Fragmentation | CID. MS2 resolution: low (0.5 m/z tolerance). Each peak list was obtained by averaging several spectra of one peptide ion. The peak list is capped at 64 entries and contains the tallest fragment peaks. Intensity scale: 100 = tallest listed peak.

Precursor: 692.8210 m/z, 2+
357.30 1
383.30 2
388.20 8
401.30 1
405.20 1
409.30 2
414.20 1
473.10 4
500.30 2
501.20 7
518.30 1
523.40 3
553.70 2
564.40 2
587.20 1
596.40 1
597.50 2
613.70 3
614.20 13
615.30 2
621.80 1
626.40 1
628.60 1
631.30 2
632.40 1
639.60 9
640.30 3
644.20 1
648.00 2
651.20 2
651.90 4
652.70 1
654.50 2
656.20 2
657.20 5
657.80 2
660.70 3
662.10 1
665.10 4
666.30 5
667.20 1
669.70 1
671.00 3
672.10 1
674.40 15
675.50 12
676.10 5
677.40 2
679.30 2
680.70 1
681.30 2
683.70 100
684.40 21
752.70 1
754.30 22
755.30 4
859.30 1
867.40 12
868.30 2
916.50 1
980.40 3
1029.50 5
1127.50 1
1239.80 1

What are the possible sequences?
QEM[Oxidation]ILAC[Carbamidomethyl]NSFR
How sure: almost certain

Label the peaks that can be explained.
b3-NH3+ 388.20
b4-NH3+ 501.20
y4+ 523.40
b5-NH3+ 614.20
b5-NH3+ M+1 615.30
b5+ 631.30
b5+ M+1 632.40
y5-NH3+ 666.30
y5-NH3+ M+1 667.20
a6+ 674.40
parent-H2O++ 683.70
y6+ 754.30
y6+ M+1 755.30
y7+ 867.40
y7+ M+1 868.30
y8+ 980.40

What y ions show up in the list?
y4, y6, y7 and y8.